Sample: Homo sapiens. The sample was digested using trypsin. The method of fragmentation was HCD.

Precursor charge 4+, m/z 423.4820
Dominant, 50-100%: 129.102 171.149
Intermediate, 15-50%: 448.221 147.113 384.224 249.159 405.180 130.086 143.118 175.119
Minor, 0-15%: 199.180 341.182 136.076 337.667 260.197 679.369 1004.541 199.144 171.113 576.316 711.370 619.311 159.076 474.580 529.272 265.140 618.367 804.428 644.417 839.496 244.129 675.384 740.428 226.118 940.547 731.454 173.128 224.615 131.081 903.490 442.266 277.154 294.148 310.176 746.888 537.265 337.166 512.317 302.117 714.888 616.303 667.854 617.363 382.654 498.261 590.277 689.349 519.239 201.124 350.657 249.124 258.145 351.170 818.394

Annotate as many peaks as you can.
147.113 [y1]; 294.148 [y2]; 351.170 [y3]; 448.221 [y4]; 224.615 [y4^2]; 576.316 [y5]; 675.384 [y6]; 804.428 [y7]; 903.490 [y8]; 1004.541 [y9]; 667.854 [y12^2]; 711.370 [y13^2]; 474.580 [y13^3]; 746.888 [y14^2]; 498.261 [y14^3]; 199.144 [b2]; 129.102 [y1-H2O]; 130.086 [y1-NH3]; 384.224 [y4-CH4SO]; 512.317 [y5-CH4SO]; 740.428 [y7-CH4SO]; 839.496 [y8-CH4SO]; 940.547 [y9-CH4SO]; 679.369 [y13-CH4SO^2]; 714.888 [y14-CH4SO^2]; 171.149 [a2]; 258.145 [VAS internal]; 302.117 [PGM(ox) internal]

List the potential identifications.
VVASSDKTVEVKPGM(ox)K
How sure: 99%
Could also be: none in contention

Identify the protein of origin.
CREB-binding protein (CREBBP, Q92793), residues 1361 to 1376.

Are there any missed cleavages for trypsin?
1, located after K7.

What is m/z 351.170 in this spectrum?
The ion y3 accounts for m/z 351.170: the last 3 residues (GMK), charge 1+.